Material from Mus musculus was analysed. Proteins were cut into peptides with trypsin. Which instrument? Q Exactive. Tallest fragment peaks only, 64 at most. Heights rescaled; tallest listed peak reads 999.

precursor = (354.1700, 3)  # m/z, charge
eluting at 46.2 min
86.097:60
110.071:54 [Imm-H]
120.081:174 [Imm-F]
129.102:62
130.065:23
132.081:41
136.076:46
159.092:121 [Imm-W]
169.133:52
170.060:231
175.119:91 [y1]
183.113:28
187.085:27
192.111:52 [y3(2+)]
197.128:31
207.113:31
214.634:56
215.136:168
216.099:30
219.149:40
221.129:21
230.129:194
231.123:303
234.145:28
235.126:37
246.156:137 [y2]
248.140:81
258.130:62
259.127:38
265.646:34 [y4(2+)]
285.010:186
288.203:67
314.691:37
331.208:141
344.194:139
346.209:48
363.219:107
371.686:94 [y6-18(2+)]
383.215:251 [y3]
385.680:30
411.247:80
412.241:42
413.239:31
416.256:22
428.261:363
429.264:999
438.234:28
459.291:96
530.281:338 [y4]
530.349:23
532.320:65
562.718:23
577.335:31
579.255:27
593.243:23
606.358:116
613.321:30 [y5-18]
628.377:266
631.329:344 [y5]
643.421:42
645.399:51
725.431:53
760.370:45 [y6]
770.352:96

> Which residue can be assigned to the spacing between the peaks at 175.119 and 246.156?
The interval measures 71.037 and matches alanine (A), residue mass 71.037.

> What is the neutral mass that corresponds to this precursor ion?
1059.488 Da, obtained as 3 × (m/z − 1.00728).

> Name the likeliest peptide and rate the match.
1) WNETFHAR [0.99]